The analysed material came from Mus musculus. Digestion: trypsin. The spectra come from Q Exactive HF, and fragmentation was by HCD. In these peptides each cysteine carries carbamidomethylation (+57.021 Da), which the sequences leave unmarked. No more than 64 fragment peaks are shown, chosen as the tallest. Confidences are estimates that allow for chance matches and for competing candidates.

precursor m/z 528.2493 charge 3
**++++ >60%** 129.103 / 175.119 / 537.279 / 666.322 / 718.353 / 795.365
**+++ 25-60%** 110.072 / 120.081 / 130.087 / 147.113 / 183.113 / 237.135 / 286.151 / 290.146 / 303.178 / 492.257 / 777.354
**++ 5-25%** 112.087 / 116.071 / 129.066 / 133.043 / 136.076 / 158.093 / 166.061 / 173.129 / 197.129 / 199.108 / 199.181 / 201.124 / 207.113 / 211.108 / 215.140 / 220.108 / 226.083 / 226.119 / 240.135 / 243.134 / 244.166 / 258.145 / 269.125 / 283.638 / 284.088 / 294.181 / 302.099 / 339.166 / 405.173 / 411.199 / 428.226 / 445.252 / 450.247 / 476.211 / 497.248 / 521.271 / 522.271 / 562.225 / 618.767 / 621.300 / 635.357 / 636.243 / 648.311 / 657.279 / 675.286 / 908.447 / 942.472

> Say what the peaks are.
112.087 -> imm(R-NH3); 120.081 -> imm(F); 133.043 -> imm(C(cam)); 158.093 -> y(1)-NH3; 175.119 -> y(1); 226.119 -> b(2)-NH3; 286.151 -> y(2)-NH3; 303.178 -> y(2); 411.199 -> b(4)-NH3; 428.226 -> b(4); 450.247 -> y(3); 537.279 -> y(4); 648.311 -> y(5)-H2O; 657.279 -> b(6)-H2O; 666.322 -> y(5); 675.286 -> b(6); 777.354 -> y(6)-H2O; 795.365 -> y(6); 908.447 -> y(7)

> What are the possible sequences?
KNANCSIEESFQR (prob. 99%)

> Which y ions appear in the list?
y1, y2, y3, y4, y5, y6 and y7.

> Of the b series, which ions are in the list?
b4 and b6.

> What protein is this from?
Hydroxymethylglutaryl-CoA lyase, mitochondrial (Hmgcl, P38060), residues 137 to 149.

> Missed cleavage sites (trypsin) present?
1, on the C-terminal side of K1.